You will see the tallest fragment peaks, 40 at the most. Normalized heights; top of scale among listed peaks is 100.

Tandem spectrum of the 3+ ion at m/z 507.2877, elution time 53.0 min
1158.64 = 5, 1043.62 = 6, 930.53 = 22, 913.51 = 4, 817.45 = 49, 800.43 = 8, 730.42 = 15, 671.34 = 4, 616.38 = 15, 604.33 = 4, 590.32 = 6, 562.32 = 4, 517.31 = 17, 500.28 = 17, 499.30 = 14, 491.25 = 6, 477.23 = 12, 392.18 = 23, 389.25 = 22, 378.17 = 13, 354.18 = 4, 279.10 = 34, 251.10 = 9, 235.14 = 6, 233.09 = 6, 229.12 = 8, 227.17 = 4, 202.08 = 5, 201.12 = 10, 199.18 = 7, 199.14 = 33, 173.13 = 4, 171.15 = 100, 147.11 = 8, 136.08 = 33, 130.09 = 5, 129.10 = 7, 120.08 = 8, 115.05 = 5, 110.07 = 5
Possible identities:
* VVYDILSNVQK[GG]K, 0.99
Chemical formula: C68H114N18O21 | Monoisotopic mass: 1518.8406 Da | Intensity explained: 93% | Bonds covered: 10 of 11
What each peak is:
- 129.10: y_1-H2O
- 130.09: y_1-NH3
- 136.08: Imm-Y
- 147.11: y_1
- 171.15: a_2
- 173.13: LS-CO internal
- 199.14: b_2
- 199.18: IL-CO internal
- 201.12: LS internal
- 202.08: SN internal
- 227.17: IL internal
- 229.12: DI internal
- 251.10: YD-CO internal
- 279.10: YD internal
- 378.17: VYD internal
- 389.25: y_2
- 392.18: YDI internal
- 477.23: b_4
- 491.25: VYDI internal
- 499.30: y_3-H2O
- 500.28: y_3-NH3
- 517.31: y_3
- 562.32: a_5
- 590.32: b_5
- 616.38: y_4
- 730.42: y_5
- 800.43: y_6-NH3
- 817.45: y_6
- 913.51: y_7-NH3
- 930.53: y_7
- 1043.62: y_8
- 1158.64: y_9

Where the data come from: The sample analysed here came from Mus musculus. Urea lysis, DTT reduction, iodoacetamide alkylation, trypsin digestion, C18 desalting, K-ε-GG antibody enrichment (PTMScan); nanoLC on 30 cm C18 column, Q Exactive Plus data-dependent top 10, positive mode. Experimental condition: material: macrophages; treatment: vehicle (PBS); extract: K-ε-GG ubiquitin remnant peptide enrichment. Digestion was done with trypsin. Peptide fragmentation: HCD.